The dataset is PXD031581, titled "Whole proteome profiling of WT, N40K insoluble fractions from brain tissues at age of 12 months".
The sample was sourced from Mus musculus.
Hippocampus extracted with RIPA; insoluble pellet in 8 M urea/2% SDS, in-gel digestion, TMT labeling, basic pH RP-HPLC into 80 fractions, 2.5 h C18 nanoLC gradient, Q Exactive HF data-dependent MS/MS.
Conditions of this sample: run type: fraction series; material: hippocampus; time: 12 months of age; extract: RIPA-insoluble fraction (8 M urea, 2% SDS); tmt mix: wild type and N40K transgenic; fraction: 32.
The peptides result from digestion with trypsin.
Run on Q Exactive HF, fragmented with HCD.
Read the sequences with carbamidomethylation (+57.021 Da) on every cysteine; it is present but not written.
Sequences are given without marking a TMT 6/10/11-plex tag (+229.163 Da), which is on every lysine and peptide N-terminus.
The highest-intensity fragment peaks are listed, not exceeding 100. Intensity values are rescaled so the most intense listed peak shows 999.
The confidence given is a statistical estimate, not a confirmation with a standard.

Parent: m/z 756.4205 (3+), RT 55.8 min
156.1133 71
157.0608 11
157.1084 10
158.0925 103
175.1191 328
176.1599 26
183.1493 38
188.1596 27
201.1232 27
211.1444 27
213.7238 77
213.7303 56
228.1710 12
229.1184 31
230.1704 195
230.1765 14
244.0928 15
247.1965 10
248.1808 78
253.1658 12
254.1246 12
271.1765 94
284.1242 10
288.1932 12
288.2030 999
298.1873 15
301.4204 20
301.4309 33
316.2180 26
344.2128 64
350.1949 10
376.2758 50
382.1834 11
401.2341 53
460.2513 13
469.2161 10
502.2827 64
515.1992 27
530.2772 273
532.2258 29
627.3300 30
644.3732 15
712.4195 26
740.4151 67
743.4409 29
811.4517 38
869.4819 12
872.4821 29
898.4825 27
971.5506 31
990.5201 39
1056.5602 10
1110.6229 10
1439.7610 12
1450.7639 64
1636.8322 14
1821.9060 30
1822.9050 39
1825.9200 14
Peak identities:
  175.1191 y1
  288.2030 y2
  460.2513 y4
  644.3732 y6
  743.4409 y7
  872.4821 y8
  971.5506 y9
  869.4819 y16(2+)
  344.2128 b1
  401.2341 b2
  530.2772 b3
  627.3300 b4
  740.4151 b5
  811.4517 b6
  898.4825 b7
  990.5201 b17(2+)
  157.1084 y1-H2O
  158.0925 y1-NH3
  271.1765 y2-NH3
  1110.6229 y10-NH3
  1439.7610 y13-NH3
  316.2180 a1
  502.2827 a3
  712.4195 a5
  183.1493 internal PL-CO
  201.1232 internal VE-CO
  211.1444 internal PL
  229.1184 internal VE
  244.0928 internal AGD
  284.1242 internal GEP
  230.1704 intact tag
Best hit: NGEPLASQNRVEVLAGDLR
Match probability: 0.90
Modified residues: only the fixed ones
Monoisotopic mass: 2266.2232 Da
Bond coverage: 14 of 18
Protein's organism: Mus musculus
Neutral mass: 2266.240 Da